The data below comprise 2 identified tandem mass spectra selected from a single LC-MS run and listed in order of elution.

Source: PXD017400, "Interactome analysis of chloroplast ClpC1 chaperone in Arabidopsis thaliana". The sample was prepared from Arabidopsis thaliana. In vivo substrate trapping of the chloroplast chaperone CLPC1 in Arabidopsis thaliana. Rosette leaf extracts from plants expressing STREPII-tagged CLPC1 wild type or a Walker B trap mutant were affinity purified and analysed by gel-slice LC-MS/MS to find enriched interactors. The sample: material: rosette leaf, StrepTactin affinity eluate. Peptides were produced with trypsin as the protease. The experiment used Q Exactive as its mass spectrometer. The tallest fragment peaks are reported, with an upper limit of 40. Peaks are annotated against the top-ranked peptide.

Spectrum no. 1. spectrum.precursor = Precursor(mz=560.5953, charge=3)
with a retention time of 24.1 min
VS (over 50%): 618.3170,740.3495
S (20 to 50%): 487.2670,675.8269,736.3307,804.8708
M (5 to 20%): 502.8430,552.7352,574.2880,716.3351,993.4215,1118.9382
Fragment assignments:
* 487.2670 = y4
* 618.3170 = y10 2+
* 675.8269 = y11 2+ +D
* 740.3495 = y12 2+ +E
* 804.8708 = y13 2+ +E
Proposed peptide: AEEDLRDNYSPGWK 90%
Observed mass: 1678.764 Da

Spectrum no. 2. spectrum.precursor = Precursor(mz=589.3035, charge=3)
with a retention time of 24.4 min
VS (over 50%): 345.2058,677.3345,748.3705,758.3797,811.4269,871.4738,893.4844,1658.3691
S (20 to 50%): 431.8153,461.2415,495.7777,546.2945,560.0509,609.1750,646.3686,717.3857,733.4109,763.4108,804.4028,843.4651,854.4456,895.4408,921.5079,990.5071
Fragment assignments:
* 546.2945 = y5
* 677.3345 = y6 +M
* 748.3705 = y7 +A
* 895.4408 = y8 +F
* 717.3857 = y13 2+
* 811.4269 = y15 2+ +TS
* 758.3797 = b8
* 871.4738 = b9 +I
* 990.5071 = y9-H2O
* 854.4456 = b9-NH3
Proposed peptide: GSTSTRPAIFAMSNPTK 90%
Observed mass: 1764.889 Da